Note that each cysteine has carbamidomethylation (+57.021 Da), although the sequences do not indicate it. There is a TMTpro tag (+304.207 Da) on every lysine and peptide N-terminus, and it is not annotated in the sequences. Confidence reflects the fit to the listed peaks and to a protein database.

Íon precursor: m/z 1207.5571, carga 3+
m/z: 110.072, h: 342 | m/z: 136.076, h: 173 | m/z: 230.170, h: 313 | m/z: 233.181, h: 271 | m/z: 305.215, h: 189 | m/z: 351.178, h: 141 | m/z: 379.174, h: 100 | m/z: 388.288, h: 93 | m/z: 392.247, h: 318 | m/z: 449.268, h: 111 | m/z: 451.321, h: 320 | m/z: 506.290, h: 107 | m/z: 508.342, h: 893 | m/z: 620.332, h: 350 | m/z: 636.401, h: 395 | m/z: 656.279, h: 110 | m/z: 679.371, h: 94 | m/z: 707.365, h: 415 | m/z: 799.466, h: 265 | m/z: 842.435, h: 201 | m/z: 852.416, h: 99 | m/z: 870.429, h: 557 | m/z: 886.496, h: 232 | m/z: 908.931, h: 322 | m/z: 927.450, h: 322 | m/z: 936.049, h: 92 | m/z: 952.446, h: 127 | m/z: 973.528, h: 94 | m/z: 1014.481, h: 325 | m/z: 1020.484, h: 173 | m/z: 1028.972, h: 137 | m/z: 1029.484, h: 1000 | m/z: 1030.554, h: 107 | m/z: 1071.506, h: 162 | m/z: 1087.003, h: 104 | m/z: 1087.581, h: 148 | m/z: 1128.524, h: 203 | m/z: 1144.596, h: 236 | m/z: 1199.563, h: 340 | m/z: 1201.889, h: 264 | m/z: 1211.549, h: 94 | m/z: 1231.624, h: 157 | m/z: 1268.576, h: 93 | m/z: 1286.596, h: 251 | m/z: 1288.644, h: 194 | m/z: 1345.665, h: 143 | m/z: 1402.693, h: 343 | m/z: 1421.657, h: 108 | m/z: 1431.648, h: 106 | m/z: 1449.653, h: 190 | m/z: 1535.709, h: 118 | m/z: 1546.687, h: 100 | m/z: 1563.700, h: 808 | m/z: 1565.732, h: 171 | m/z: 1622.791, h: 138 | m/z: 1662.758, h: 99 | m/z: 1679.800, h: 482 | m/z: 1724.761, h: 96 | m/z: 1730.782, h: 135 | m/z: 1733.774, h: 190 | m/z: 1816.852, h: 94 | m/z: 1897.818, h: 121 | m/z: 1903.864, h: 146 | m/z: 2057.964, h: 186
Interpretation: SGGNSYGSGGASYNPGSHGGYGGGSGGGSSYQGK (prob. 99%)
Mods: only the fixed ones; Error: +1.4 ppm; Bond coverage: 30 of 33; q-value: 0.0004; Protein: Interleukin enhancer-binding factor 3 (ILF3, Q12906); Position in protein: 816-849
Fragment assignments:
110.07: immonium H
136.08: immonium Y
305.22: whole tag
379.17: PGSH internal
392.25: b1
449.27: b2
451.32: y1
506.29: b3
508.34: y2
620.33: b4
636.40: y3
679.37: a5
707.37: b5
799.47: y4
842.44: a6
852.42: b6-H2O
870.43: b6
886.50: y5
908.93: y17++
927.45: b7
952.45: y18++
973.53: y6
1014.48: b8
1020.48: y20-H2O++
1029.48: y20++
1030.55: y7
1071.51: b9
1087.58: y8
1128.52: b10
1144.60: y9
1199.56: b11
1201.89: p-NH3+++
1211.55: y23++
1231.62: y10
1268.58: b12-H2O
1286.60: b12
1288.64: y11
1345.67: y12
1402.69: y13
1421.66: a13
1431.65: b13-H2O
1449.65: b13
1535.71: a14
1546.69: b14-NH3
1563.70: b14
1662.76: y16-NH3
1679.80: y16
1816.85: y17
2057.96: y20

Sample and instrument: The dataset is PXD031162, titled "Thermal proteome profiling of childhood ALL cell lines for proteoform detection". Sampled organism(s): Homo sapiens. Protein digestion was performed with trypsin. Instrument used: Q Exactive HF. Fragmentation used: HCD.